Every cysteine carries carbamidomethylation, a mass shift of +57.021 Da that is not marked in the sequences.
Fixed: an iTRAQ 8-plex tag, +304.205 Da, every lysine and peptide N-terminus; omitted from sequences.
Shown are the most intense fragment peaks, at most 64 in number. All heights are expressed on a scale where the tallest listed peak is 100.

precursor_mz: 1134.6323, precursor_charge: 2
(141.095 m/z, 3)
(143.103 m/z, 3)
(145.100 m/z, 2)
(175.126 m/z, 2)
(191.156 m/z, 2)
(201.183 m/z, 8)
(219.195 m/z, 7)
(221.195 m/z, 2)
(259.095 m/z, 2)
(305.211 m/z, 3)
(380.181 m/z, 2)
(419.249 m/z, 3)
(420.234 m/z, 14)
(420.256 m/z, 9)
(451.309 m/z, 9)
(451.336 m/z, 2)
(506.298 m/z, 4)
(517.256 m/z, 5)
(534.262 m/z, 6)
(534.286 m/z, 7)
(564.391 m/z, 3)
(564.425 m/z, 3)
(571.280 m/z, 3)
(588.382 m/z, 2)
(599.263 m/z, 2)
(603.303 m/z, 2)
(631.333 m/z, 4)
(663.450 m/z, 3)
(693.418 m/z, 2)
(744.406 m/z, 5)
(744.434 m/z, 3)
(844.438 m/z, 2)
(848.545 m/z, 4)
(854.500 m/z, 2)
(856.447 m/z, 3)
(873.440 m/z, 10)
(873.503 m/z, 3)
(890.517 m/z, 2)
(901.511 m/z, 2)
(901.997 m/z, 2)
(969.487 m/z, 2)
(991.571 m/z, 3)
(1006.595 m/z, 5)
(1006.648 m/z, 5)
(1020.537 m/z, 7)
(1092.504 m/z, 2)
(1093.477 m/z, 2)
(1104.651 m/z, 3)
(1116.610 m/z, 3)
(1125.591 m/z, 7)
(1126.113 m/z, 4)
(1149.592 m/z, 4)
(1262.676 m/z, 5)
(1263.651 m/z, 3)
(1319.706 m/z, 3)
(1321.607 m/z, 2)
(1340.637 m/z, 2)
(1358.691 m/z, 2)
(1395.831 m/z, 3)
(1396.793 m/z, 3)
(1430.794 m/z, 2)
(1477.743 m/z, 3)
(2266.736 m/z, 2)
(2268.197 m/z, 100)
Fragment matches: 451.309 = y1+ +K, 564.391 = y2+ +I, 663.450 = y3+ +V, 848.545 = y5+ +GQ, 1006.595 = y7+ +GT, 1395.831 = y10+ +FEL, 420.234 = b1+ +D, 534.286 = b2+ +N, 631.333 = b3+ +P, 744.406 = b4+ +I, 873.440 = b5+ +E, 1020.537 = b6+ +F, 1149.592 = b7+ +E, 1262.676 = b8+ +L, 1319.706 = b9+ +G, 1477.743 = b11+ +TG, 517.256 = b2-NH3+, 856.447 = b5-NH3+, 506.298 = a2+, 1125.591 = precursor-H2O++, 1126.113 = precursor-NH3++, 305.211 = intact tag
Possible identities:
* DNPIEFELGTGQVIK (0.99)
Formula: C88[13C]14H166N24[15N]2O31
Calculated monoisotopic mass: 2267.2623 Da
Matched intensity: 35%
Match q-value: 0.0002
From protein: peptidylprolyl isomerase (Ahy_A04g019837, A0A445DGQ0)
Protein positions: 71-85
Protein's organism: Arachis hypogaea
Measured neutral mass: 2267.250 Da
Stretches of unproven order: none

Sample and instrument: The specimen is from Arachis hypogaea. The sample: run type: fraction series; material: shell; extract: high-pH reversed-phase peptide fraction; itraq channels: mixed treatment conditions. Digestion enzyme: trypsin. What were the spectra measured on? TripleTOF 5600.